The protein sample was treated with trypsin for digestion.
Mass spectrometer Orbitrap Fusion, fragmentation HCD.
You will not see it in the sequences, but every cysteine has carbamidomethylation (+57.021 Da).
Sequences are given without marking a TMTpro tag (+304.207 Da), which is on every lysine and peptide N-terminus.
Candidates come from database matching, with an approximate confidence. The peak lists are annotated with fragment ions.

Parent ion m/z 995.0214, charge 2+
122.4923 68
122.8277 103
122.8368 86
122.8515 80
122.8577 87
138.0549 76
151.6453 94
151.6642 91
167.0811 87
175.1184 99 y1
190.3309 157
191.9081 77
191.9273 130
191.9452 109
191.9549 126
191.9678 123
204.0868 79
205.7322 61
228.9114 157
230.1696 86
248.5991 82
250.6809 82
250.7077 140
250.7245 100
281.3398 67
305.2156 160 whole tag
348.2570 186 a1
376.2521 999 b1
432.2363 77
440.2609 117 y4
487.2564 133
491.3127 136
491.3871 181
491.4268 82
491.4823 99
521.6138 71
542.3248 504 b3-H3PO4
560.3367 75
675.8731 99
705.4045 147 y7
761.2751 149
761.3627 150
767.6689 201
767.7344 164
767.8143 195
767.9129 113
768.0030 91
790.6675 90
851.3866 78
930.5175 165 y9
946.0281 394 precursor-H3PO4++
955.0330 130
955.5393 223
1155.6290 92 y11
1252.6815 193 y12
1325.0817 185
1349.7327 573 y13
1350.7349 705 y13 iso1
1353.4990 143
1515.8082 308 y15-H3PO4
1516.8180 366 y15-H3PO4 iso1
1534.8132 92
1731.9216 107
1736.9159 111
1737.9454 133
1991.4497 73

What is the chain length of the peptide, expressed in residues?
The peptide is 16 residues long.

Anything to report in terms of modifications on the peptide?
Yes. Modification(s): phosphorylation on S3.

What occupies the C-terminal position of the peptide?
R, arginine.

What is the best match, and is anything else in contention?
APS[+79.9663]PPPQPQPPAPPAR (confident)

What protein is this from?
Pleckstrin homology domain-containing family G member 2 (Plekhg2, Q6KAU7), residues 1275 to 1290.